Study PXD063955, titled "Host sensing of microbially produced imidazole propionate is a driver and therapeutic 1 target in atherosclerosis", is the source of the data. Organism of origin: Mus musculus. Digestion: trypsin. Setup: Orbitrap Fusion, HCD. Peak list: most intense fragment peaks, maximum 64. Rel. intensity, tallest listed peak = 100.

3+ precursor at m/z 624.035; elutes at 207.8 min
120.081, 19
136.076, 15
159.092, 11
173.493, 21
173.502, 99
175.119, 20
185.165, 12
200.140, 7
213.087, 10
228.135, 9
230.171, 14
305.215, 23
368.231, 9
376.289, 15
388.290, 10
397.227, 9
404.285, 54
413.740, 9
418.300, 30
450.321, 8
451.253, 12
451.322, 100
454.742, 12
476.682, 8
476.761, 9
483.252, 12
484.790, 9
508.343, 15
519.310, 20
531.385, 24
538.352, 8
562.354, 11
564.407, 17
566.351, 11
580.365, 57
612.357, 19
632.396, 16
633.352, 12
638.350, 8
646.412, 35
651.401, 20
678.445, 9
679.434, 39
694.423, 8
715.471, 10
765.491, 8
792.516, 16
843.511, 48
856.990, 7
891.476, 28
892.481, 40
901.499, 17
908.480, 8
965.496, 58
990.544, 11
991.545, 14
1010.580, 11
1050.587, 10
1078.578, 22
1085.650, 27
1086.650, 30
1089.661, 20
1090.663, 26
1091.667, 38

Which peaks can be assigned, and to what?
451.32 (y1); 965.50 (b6); 580.37 (y2); 679.43 (y3); 646.41 (b3); 418.30 (b1); 531.39 (b2); 305.22 (whole tag); 1078.58 (b7); 901.50 (b6-CH4SO); 792.52 (y4); 562.35 (y2-H2O); 1050.59 (a7); 908.48 (b5)

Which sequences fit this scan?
{"(+304.21)-LLDM(+15.99)DGIIVEK(+304.21)": "secure"}

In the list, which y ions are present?
y1, y2, y3 and y4.

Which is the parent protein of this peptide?
Eukaryotic translation initiation factor 3 subunit A (Eif3a, P23116), residues 341 to 351.

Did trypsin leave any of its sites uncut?
None were missed.

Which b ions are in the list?
b1, b2, b3, b5, b6 and b7.